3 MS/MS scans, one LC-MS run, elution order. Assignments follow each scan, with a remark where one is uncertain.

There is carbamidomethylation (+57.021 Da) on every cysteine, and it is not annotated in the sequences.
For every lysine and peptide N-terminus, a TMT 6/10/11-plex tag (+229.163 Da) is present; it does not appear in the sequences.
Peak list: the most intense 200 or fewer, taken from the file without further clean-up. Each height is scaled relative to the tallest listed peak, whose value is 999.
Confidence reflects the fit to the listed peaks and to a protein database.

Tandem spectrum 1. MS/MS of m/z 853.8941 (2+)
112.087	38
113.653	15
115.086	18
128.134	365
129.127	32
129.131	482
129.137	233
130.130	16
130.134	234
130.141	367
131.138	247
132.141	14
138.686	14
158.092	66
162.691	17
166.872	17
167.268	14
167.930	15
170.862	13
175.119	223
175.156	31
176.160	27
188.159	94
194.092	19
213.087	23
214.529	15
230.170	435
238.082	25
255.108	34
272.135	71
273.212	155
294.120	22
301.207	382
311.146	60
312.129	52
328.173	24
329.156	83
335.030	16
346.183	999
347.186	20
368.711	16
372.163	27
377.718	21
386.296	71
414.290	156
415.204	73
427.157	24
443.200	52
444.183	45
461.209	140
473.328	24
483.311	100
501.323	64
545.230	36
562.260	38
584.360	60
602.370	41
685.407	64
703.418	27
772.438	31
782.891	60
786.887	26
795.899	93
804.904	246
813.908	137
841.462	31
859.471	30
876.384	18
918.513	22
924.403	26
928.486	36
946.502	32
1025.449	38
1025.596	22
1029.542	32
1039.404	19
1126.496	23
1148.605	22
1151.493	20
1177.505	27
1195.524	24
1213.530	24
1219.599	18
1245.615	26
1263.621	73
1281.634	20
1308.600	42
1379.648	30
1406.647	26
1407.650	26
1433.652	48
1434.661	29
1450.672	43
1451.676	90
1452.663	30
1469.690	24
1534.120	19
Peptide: ALSTTS(ph)SSTTN(deam)GNR
Confidence in the match: 90%
Precursor error: +0.8 ppm; Backbone bonds with an ion: 9 of 13; Measured neutral mass: 1705.774 Da; Residues whose order the peaks leave open: S6-T9, G12-N13
Peak annotations:
175.119 y1
346.183 y3
461.209 y4
562.260 y5
301.207 b1
414.290 b2
501.323 b3
602.370 b4
703.418 b5
158.092 y1-NH3
272.135 y2-NH3
328.173 y3-H2O
329.156 y3-NH3
443.200 y4-H2O
444.183 y4-NH3
545.230 y5-NH3
1195.524 y12-H3PO4
1308.600 y13-H3PO4
483.311 b3-H2O
584.360 b4-H2O
685.407 b5-H2O
772.438 b6-H3PO4
859.471 b7-H3PO4
946.502 b8-H3PO4
1148.605 b10-H3PO4
1263.621 b11-H3PO4
273.212 a1
386.296 a2
473.328 a3
804.904 precursor-H3PO4(2+)
112.087 Imm-R-NH3
230.170 cleaved tag
128.134 tag reporter
129.127 tag reporter
129.131 tag reporter
129.137 tag reporter
130.130 tag reporter
130.134 tag reporter
130.141 tag reporter
131.138 tag reporter
132.141 tag reporter isotope
347.186 y3 isotope

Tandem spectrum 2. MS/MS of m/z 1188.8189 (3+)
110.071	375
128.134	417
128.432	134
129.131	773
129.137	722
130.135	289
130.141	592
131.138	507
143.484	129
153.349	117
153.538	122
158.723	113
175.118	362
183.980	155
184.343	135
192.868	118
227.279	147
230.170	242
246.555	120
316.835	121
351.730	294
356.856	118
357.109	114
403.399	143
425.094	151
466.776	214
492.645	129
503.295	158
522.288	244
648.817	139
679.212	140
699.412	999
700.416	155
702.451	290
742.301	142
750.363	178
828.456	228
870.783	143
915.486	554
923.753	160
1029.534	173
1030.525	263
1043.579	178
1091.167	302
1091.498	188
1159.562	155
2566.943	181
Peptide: KDEET(ph)EES(ph)EYDS(ph)EHENSEPVTNIR
Confidence in the match: 30%
Could also be: KDEET(ph)EESEY(ph)DS(ph)EHENSEPVTNIR, probability 25%; KDEET(ph)EES(ph)EY(ph)DSEHENSEPVTNIR, probability 20%; KDEETEES(ph)EY(ph)DS(ph)EHENSEPVTNIR, probability 5%
Positional isomers that this scan does not fully resolve.
Measured neutral mass: 3563.435 Da
Peak annotations, taking the likeliest candidate:
175.118 y1
503.295 y4
699.412 y6
828.456 y7
915.486 y8
1029.534 y9
702.451 b2
351.730 b2(2+)
1043.579 b5-H3PO4
522.288 b5-H3PO4(2+)
110.071 Imm-H
230.170 cleaved tag
128.134 tag reporter
129.131 tag reporter
129.137 tag reporter
130.135 tag reporter
130.141 tag reporter
131.138 tag reporter
700.416 y6 isotope

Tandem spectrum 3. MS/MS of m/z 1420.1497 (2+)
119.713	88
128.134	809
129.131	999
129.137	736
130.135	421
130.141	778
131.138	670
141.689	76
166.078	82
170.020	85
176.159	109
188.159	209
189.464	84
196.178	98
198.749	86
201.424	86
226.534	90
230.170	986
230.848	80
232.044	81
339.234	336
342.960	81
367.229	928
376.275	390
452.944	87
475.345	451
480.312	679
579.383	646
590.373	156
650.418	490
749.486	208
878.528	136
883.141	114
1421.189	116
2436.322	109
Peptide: HLVAVEEDAES(ph)EDEEEEDVK
Confidence in the match: 90%
Precursor error: +3.9 ppm; Backbone bonds with an ion: 9 of 19; Measured neutral mass: 2838.285 Da; Residues whose order the peaks leave open: E7-E17
Peak annotations:
376.275 y1
475.345 y2
590.373 y3
367.229 b1
480.312 b2
579.383 b3
650.418 b4
749.486 b5
878.528 b6
339.234 a1
230.170 cleaved tag
128.134 tag reporter
129.131 tag reporter
129.137 tag reporter
130.135 tag reporter
130.141 tag reporter
131.138 tag reporter

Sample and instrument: The sample was sourced from Homo sapiens. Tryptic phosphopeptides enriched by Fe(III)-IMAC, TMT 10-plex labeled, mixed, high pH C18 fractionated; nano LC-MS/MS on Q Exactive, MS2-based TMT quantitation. Sample conditions: material: biliary tract cancer cells; strain: KKU-100; time: 30 min; extract: Fe(III)-IMAC phosphopeptide enrichment. Enzyme used for proteolysis: trypsin. MS used: Q Exactive.